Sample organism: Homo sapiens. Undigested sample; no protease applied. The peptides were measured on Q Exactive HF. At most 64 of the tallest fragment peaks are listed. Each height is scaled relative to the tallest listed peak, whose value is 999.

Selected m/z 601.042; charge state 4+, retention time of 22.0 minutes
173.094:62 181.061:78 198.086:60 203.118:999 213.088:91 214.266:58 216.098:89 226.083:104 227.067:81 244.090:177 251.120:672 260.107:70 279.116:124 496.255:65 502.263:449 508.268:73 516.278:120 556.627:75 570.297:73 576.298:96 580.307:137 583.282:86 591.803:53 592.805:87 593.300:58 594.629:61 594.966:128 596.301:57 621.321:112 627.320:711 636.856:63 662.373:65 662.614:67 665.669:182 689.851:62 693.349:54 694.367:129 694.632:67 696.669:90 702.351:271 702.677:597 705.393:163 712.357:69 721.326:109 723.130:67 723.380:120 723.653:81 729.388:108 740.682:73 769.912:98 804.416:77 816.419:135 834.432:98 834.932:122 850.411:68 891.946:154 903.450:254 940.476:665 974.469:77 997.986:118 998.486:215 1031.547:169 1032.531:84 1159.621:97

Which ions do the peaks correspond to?
502.263 -> y_4 | 729.388 -> y_6 +QV | 816.419 -> y_7 +S | 903.450 -> y_8 +S | 1031.547 -> y_9 +K | 516.278 -> y_9(2+) | 1159.621 -> y_10 +K | 636.856 -> y_11(2+) +L | 705.393 -> y_12(2+) +H | 769.912 -> y_13(2+) +E | 834.432 -> y_14(2+) +E | 556.627 -> y_14(3+) | 891.946 -> y_15(2+) +D | 594.966 -> y_15(3+) | 940.476 -> y_16(2+) +P | 627.320 -> y_16(3+) | 997.986 -> y_17(2+) +D | 665.669 -> y_17(3+) | 279.116 -> b_2 +FM | 712.357 -> y_6-NH3 | 251.120 -> a_2 | 198.086 -> SQ-H2O internal | 213.088 -> DP internal | 216.098 -> SQ internal | 244.090 -> QD internal | 260.107 -> MQ internal | 834.932 -> y_14(2+)+i | 998.486 -> y_17(2+)+i

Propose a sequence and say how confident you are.
FMQDPDEEHLKKSSQVPRTE
Estimated confidence: 99%